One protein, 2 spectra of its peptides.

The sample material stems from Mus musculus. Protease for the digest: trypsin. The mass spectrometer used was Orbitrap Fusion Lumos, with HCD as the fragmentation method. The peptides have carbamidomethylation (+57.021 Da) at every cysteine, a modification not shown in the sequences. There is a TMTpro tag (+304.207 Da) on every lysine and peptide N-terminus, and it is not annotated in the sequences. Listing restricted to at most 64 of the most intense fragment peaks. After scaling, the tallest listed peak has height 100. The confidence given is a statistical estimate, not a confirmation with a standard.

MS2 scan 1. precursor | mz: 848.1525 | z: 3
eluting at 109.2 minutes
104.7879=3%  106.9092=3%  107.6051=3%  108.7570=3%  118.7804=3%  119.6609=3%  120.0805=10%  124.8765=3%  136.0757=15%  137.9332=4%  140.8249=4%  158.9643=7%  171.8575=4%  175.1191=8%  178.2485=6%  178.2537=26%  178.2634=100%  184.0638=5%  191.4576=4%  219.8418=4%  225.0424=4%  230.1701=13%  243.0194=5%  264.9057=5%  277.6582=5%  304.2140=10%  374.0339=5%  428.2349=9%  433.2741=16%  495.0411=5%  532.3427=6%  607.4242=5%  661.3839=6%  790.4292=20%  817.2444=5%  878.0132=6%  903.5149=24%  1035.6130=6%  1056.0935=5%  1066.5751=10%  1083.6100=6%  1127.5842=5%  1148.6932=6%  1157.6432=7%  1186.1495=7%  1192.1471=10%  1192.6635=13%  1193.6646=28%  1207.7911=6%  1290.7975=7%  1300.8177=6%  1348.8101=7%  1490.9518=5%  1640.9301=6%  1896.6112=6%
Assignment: QVEELYQSLLELGEKR
How sure: 99%
Lower-ranked matches: -
Matched peaks: {"y1": 175.1191, "y2": 607.4242, "y2++": 304.2140, "y6": 1035.6130, "y7": 1148.6932, "y9": 1348.8101, "b1": 433.2741, "b2": 532.3427, "b3": 661.3839, "b4": 790.4292, "b5": 903.5149, "b6": 1066.5751, "immonium Y": 136.0757}

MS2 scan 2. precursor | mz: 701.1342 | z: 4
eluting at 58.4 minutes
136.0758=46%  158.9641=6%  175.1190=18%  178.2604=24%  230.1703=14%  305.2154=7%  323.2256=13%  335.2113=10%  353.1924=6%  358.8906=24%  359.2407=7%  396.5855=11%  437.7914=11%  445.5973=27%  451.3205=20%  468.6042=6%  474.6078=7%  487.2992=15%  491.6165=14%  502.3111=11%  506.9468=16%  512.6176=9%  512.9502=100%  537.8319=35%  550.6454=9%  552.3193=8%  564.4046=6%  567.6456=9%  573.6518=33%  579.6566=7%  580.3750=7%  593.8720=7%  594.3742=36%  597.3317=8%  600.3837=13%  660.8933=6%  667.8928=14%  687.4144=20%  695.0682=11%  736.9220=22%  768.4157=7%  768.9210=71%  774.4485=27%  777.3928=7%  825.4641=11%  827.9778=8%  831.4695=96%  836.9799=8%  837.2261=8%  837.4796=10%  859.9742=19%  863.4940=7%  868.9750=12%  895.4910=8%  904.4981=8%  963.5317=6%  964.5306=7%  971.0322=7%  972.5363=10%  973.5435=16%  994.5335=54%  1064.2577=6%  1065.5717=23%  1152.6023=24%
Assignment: KHEALM[Oxidation]SDLSAYGSSIQALR
How sure: 99%
Lower-ranked matches: -
Matched peaks: {"y1": 175.1190, "y3": 359.2407, "y4": 487.2992, "y5": 600.3837, "y6": 687.4144, "y7": 774.4485, "y8": 831.4695, "y9": 994.5335, "y10": 1065.5717, "y11": 1152.6023, "b2++": 437.7914, "b3++": 502.3111, "b3+++": 335.2113, "b4++": 537.8319, "b4+++": 358.8906, "b5++": 594.3742, "b5+++": 396.5855, "b6++": 667.8928, "b6+++": 445.5973, "b7+++": 474.6078, "b8++": 768.9210, "b8+++": 512.9502, "b9++": 825.4641, "b9+++": 550.6454, "b10++": 868.9750, "b10+++": 579.6566, "b11++": 904.4981, "b10-H2O++": 859.9742, "b11-H2O++": 895.4910, "immonium Y": 136.0758, "cleaved tag": 305.2154}

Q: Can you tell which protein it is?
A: Spectrin alpha chain, non-erythrocytic 1 (Sptan1, P16546).